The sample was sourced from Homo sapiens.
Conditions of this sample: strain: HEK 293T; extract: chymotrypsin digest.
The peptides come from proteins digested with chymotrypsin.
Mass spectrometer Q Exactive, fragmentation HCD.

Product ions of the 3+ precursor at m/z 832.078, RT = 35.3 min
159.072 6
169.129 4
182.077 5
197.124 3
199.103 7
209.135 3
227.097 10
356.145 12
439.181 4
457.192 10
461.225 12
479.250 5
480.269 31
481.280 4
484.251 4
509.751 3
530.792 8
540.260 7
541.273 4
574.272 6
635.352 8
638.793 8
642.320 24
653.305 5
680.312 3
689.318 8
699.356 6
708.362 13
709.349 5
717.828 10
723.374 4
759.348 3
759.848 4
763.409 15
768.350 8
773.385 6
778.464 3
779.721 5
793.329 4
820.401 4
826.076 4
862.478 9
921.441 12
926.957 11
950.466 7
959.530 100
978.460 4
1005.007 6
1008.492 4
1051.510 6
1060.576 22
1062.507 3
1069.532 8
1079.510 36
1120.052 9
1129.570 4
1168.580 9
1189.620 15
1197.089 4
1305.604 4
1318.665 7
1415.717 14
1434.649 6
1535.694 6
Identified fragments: 479.250 y(4), 635.352 y(5), 763.409 y(6), 862.478 y(7), 959.530 y(8), 480.269 y(8)^2, 1060.576 y(9), 530.792 y(9)^2, 1189.620 y(10), 1318.665 y(11), 1415.717 y(12), 708.362 y(12)^2, 926.957 y(16)^2, 1005.007 y(17)^2, 1069.532 y(18)^2, 1120.052 y(19)^2, 1168.580 y(20)^2, 1197.089 y(21)^2, 642.320 b(6), 950.466 b(9), 1079.510 b(10), 540.260 b(10)^2, 1305.604 b(12), 653.305 b(12)^2, 1434.649 b(13), 717.828 b(13)^2, 1535.694 b(14), 768.350 b(14)^2, 1008.492 b(18)^2, 699.356 y(12)-H2O^2, 759.348 b(14)-H2O^2, 921.441 b(17)-H2O^2, 1051.510 a(10), 826.076 precursor-H2O^3, 356.145 internal-EPE, 457.192 internal-PEET, 484.251 internal-PTER, 759.848 b(14)-H2O^2+i
Proposed sequence: TGPTERPPNEPEETPVQRPSLY [confident]
PTMs: none
Chemical formula: C108H168N30O38
Explained intensity: 78%
Cleavages seen: 16 of 21
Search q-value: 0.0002
Source protein: Acylglycerol kinase, mitochondrial (AGK, Q53H12)
Organism: Homo sapiens
Residues the ladder does not order: P7-N9, P19-Y22